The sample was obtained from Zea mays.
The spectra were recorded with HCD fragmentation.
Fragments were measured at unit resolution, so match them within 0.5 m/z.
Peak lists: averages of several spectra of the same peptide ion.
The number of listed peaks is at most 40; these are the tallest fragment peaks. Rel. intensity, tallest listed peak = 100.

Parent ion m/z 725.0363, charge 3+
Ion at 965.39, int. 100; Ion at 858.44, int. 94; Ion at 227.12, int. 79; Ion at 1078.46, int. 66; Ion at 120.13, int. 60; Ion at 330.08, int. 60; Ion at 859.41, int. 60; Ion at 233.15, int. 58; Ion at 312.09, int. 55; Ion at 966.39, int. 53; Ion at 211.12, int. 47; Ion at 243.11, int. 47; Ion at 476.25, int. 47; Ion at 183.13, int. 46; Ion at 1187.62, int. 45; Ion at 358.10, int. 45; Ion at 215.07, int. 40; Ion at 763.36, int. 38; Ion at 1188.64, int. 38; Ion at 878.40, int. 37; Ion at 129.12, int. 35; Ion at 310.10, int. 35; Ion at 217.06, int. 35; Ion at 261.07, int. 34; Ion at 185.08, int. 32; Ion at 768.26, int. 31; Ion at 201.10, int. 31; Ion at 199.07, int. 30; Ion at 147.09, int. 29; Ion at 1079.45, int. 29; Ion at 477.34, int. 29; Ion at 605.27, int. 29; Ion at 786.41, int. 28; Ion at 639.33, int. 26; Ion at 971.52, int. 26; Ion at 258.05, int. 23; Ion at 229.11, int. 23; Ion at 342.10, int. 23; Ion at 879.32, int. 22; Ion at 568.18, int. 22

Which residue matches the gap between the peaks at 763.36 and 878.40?
Gap 115.04: aspartate (D), residue mass 115.03.

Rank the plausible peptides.
IESVPEMPLVISDSAESIEK, near certain, 99%

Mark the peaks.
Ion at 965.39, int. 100 y9; Ion at 858.44, int. 94 unassigned; Ion at 227.12, int. 79 unassigned; Ion at 1078.46, int. 66 y10; Ion at 120.13, int. 60 unassigned; Ion at 330.08, int. 60 b3; Ion at 859.41, int. 60 unassigned; Ion at 233.15, int. 58 unassigned; Ion at 312.09, int. 55 b3-H2O; Ion at 966.39, int. 53 y9 13C; Ion at 211.12, int. 47 unassigned; Ion at 243.11, int. 47 b2; Ion at 476.25, int. 47 y4; Ion at 183.13, int. 46 unassigned; Ion at 1187.62, int. 45 unassigned; Ion at 358.10, int. 45 unassigned; Ion at 215.07, int. 40 a2; Ion at 763.36, int. 38 y7; Ion at 1188.64, int. 38 unassigned; Ion at 878.40, int. 37 y8; Ion at 129.12, int. 35 y1-H2O; Ion at 310.10, int. 35 unassigned; Ion at 217.06, int. 35 unassigned; Ion at 261.07, int. 34 unassigned; Ion at 185.08, int. 32 unassigned; Ion at 768.26, int. 31 unassigned; Ion at 201.10, int. 31 unassigned; Ion at 199.07, int. 30 unassigned; Ion at 147.09, int. 29 y1; Ion at 1079.45, int. 29 y10 13C; Ion at 477.34, int. 29 unassigned; Ion at 605.27, int. 29 y5; Ion at 786.41, int. 28 b7; Ion at 639.33, int. 26 b12-H2O²⁺; Ion at 971.52, int. 26 unassigned; Ion at 258.05, int. 23 y2-H2O; Ion at 229.11, int. 23 unassigned; Ion at 342.10, int. 23 unassigned; Ion at 879.32, int. 22 y8 13C; Ion at 568.18, int. 22 unassigned

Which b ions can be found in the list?
b2, b3 and b7.